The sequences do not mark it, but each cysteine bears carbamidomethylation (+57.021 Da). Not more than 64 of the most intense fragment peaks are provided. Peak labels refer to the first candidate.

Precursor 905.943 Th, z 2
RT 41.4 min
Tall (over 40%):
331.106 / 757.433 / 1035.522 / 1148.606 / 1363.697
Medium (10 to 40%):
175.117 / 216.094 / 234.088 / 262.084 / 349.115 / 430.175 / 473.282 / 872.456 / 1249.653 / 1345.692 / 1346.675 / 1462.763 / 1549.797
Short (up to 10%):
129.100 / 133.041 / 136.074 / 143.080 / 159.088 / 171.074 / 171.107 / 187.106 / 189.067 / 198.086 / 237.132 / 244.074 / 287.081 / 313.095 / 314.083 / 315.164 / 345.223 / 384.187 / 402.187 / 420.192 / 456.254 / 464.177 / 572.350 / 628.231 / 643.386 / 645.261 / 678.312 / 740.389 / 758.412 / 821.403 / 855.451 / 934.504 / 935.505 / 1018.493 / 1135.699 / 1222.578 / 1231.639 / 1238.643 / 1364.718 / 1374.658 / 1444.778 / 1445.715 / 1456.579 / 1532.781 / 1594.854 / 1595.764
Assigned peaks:
133.041 → a1
136.074 → imm Y
175.117 → y1
187.106 → int SV
234.088 → a2
244.074 → b2-H2O
262.084 → b2
315.164 → int VNT
331.106 → b3-H2O
345.223 → y3
349.115 → b3
430.175 → b4-H2O
456.254 → y4-NH3
464.177 → int YDNA
473.282 → y4
572.350 → y5
643.386 → y6
645.261 → b6-H2O
757.433 → y7
872.456 → y8
1018.493 → y9-NH3
1035.522 → y9
1148.606 → y10
1231.639 → y11-H2O
1249.653 → y11
1345.692 → y12-H2O
1346.675 → y12-NH3
1363.697 → y12
1462.763 → y13
1532.781 → y14-NH3
1549.797 → y14
Sequence: CTSVNTIYDNAVQGLR 0.99
Molecular formula: C75H123N23O27S; Theoretical neutral mass: 1809.8679 Da; Bond coverage: 13 of 15; Protein match: Leucine-rich repeat-containing protein 59 (Lrrc59, Q922Q8); Location: 277-292; Organism: Mus musculus; Precursor neutral mass: 1809.871 Da; Order taken from the database: C1-T2, G14-L15

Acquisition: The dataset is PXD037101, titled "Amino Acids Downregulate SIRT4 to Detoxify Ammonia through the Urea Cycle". In terms of species, the sample is from Mus musculus. Conditions of this sample: material: liver; extract: carbamyl-lysine peptide immunoenrichment. The enzyme used for digestion was trypsin. Spectra from Orbitrap Fusion Lumos, fragmentation method HCD.